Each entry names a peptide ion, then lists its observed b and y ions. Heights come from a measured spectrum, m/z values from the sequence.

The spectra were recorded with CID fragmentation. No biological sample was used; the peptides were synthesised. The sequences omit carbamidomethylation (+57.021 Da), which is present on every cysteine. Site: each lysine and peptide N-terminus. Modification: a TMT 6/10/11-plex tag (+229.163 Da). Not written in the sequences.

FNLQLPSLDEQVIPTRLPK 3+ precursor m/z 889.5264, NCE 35
• 376.276(10) "y1"
• 377.239(12) "b1"
• 470.811(11) "y6^2+"
• 473.328(22) "y2"
• 491.282(20) "b2"
• 527.353(8) "y7^2+"
• 576.887(6) "y8^2+"
• 586.413(8) "y3"
• 604.366(17) "b3"
• 640.916(38) "y9^2+"
• 705.438(91) "y10^2+"
• 732.424(60) "b4"
• 742.514(2) "y4"
• 762.951(7) "y11^2+"
• 819.493(5) "y12^2+"
• 843.561(5) "y5"
• 845.508(100) "b5"
• 863.009(14) "y13^2+"
• 911.535(66) "y14^2+"
• 940.614(64) "y6"
• 942.561(5) "b6"
• 968.077(30) "y15^2+"
• 1029.593(6) "b7"
• 1032.107(9) "y16^2+"
• 1041.083(13) "b16^2+"
• 1053.698(21) "y7"
• 1088.649(18) "y17^2+"
• 1097.625(11) "b17^2+"
• 1142.677(8) "b8"
• 1145.670(34) "y18^2+"
• 1152.767(12) "y8"
• 1257.704(42) "b9"
• 1280.825(5) "y9"
• 1386.747(12) "b10"
• 1409.868(3) "y10"
• 1514.805(4) "b11"
• 1524.895(3) "y11"
• 1613.874(5) "b12"
• 1726.958(8) "b13"
• 1822.064(11) "y14"
• 1824.010(2) "b14"
• 1935.148(2) "y15"

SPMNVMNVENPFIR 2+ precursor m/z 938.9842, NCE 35
• 317.202(39) "b1"
• 414.255(7) "b2"
• 435.271(3) "y3"
• 532.324(41) "y4"
• 545.295(17) "b3"
• 560.284(2) "y9^2+"
• 646.367(100) "y5"
• 659.338(73) "b4"
• 732.360(1) "y12^2+"
• 758.407(50) "b5"
• 775.410(47) "y6"
• 780.887(8) "y13^2+"
• 874.478(29) "y7"
• 889.447(40) "b6"
• 988.521(52) "y8"
• 1003.490(43) "b7"
• 1102.559(42) "b8"
• 1119.562(77) "y9"
• 1218.630(38) "y10"
• 1231.601(82) "b9"
• 1332.673(34) "y11"
• 1345.644(64) "b10"
• 1442.697(2) "b11"
• 1463.713(11) "y12"
• 1560.766(92) "y13"
• 1589.765(11) "b12"
• 1702.849(18) "b13"

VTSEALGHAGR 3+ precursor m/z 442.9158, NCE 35
• 175.119(5) "y1"
• 220.622(27) "y4^2+"
• 232.140(18) "y2"
• 249.133(27) "y5^2+"
• 303.178(33) "y3"
• 305.675(24) "y6^2+"
• 329.239(2) "b1"
• 341.193(27) "y7^2+"
• 405.714(7) "y8^2+"
• 430.286(7) "b2"
• 497.258(100) "y5"
• 499.754(16) "y10^2+"
• 512.785(18) "b8^2+"
• 517.318(6) "b3"
• 548.303(7) "b9^2+"
• 576.814(2) "b10^2+"
• 610.342(18) "y6"
• 646.361(44) "b4"
• 681.379(6) "y7"
• 717.398(63) "b5"
• 830.482(10) "b6"
• 887.504(13) "b7"

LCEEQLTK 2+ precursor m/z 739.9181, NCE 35
• 343.254(42) "b1"
• 376.276(52) "y1"
• 477.323(73) "y2"
• 503.285(28) "b2"
• 590.407(56) "y3"
• 632.328(79) "b3"
• 718.466(71) "y4"
• 761.370(67) "b4"
• 847.509(66) "y5"
• 889.429(79) "b5"
• 976.551(44) "y6"
• 1002.513(77) "b6"
• 1103.560(47) "b7"
• 1136.582(100) "y7"

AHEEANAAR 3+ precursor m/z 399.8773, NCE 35
• 175.119(9) "y1"
• 219.637(15) "b2^2+"
• 246.156(13) "y2"
• 251.640(72) "y5^2+"
• 284.158(70) "b3^2+"
• 301.207(9) "b1"
• 317.193(20) "y3"
• 348.679(100) "b4^2+"
• 380.683(11) "y7^2+"
• 384.198(63) "b5^2+"
• 431.236(41) "y4"
• 438.266(72) "b2"
• 441.219(20) "b6^2+"
• 449.212(4) "y8^2+"
• 476.738(22) "b7^2+"
• 502.273(52) "y5"
• 512.256(7) "b8^2+"
• 567.309(7) "b3"
• 631.316(28) "y6"
• 760.358(4) "y7"

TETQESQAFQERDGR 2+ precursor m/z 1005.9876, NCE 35
• 331.218(3) "b1"
• 347.167(11) "y3"
• 460.260(14) "b2"
• 503.268(6) "y4"
• 561.308(6) "b3"
• 597.286(3) "y10^2+"
• 632.311(1) "y5"
• 661.808(1) "y11^2+"
• 689.367(10) "b4"
• 725.837(3) "y12^2+"
• 760.370(1) "y6"
• 776.361(27) "y13^2+"
• 818.409(39) "b5"
• 832.908(6) "b12^2+"
• 840.882(1) "y14^2+"
• 890.421(37) "b13^2+"
• 905.441(10) "b6"
• 907.438(4) "y7"
• 918.932(32) "b14^2+"
• 978.475(6) "y8"
• 1033.500(8) "b7"
• 1104.537(11) "b8"
• 1106.534(1) "y9"
• 1193.566(23) "y10"
• 1251.605(8) "b9"
• 1322.608(1) "y11"
• 1379.664(7) "b10"
• 1450.667(3) "y12"
• 1508.707(21) "b11"
• 1551.715(6) "y13"
• 1664.808(14) "b12"
• 1680.757(1) "y14"
• 1779.835(100) "b13"
• 1836.856(4) "b14"